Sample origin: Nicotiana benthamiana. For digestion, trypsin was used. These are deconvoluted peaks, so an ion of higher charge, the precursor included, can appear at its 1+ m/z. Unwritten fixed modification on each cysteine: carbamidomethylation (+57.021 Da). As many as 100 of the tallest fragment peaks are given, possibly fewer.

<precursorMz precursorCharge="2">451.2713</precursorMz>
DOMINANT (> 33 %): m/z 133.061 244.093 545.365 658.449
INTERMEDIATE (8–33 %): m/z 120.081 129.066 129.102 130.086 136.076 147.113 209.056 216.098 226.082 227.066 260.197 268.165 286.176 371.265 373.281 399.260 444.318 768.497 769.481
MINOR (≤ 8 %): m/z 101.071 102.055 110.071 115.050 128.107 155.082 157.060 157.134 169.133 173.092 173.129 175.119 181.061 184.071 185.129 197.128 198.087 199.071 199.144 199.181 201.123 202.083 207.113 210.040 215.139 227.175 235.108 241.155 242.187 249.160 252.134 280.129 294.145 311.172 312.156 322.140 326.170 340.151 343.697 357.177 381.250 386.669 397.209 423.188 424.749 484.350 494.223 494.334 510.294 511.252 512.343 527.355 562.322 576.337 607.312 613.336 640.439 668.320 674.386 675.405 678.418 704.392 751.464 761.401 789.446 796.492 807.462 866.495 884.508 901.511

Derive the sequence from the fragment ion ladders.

With m/z 451.2713 and charge 2+, the precursor has a neutral mass of 900.528 Da.

y series, reading in from the C-terminus, initial value water plus a proton (19.018):
y1 147.113: +128.095 = K
y2 260.197: +113.084 = L/I
y3 373.281: +113.084 = L/I
y4 444.318: +71.037 = A
y5 545.365: +101.047 = T
y6 658.449: +113.084 = L/I
Going from the last y ion to the whole peptide (MH+): 243.09 = a gap that could be D + Q, or E + N, or G + W

b series, reading in from the N-terminus, initial value a proton (1.007):
b2 244.093: +243.086 = a gap that could be D + Q, or E + N, or G + W
b3 357.177: +113.084 = L/I

Partial sequence: (243.086 Da)LTALLK. L is written for L/I.

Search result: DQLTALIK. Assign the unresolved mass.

Gap 243.086 -> DQ (243.086)
The whole peptide comes to 900.528 Da, against 900.528 measured.

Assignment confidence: near certain, 99%
Peak labels: 101.071: immonium Q, 129.102: y1-H2O, 130.086: y1-NH3, 147.113: y1, 155.082: int TA-H2O, 157.134: int AL-CO, 173.092: int TA, 185.129: int AL, 197.128: int LT-H2O, 199.181: int LI-CO, 215.139: int LT, 216.098: a2, 226.082: b2-H2O, 227.066: b2-NH3, 227.175: int LI, 242.187: y2-H2O, 244.093: b2, 260.197: y2, 268.165: int LTA-H2O, 286.176: int LTA, 340.151: b3-NH3, 357.177: b3, 373.281: y3, 399.260: int LTAL, 444.318: y4, 511.252: b5-H2O, 527.355: y5-H2O, 545.365: y5, 640.439: y6-H2O, 658.449: y6, 768.497: y7-H2O, 769.481: y7-NH3